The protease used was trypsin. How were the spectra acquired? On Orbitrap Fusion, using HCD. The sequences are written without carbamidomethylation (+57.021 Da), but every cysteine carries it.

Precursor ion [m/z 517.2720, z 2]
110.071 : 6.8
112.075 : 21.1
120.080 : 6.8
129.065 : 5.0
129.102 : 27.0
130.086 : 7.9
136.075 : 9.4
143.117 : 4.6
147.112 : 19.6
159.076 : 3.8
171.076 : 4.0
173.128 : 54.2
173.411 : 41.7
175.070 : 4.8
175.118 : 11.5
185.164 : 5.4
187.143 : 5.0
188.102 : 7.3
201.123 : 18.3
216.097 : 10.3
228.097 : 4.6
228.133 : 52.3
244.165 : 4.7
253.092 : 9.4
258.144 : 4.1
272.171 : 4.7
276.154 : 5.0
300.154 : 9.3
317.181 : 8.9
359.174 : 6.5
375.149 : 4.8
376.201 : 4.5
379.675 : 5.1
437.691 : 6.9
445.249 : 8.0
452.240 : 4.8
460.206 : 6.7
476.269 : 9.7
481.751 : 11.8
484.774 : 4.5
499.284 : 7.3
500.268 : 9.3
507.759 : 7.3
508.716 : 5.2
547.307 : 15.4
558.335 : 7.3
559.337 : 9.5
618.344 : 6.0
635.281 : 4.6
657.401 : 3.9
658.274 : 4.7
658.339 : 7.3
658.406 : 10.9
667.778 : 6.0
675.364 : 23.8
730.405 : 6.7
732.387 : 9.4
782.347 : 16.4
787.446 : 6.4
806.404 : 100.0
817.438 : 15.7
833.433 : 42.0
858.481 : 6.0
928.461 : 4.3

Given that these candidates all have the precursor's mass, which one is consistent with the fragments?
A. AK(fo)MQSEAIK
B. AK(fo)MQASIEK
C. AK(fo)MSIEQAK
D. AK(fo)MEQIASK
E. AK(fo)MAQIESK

B

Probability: 90%
Fragment annotation:
ion	m/z
y1	147.11
y2	276.15
y4	476.27
y5	547.31
y6	675.36
y7	806.40
y8^2+	481.75
b2	228.13
b3	359.17
y1-H2O	129.10
y1-NH3	130.09
y2-H2O	258.14
y6-NH3	658.34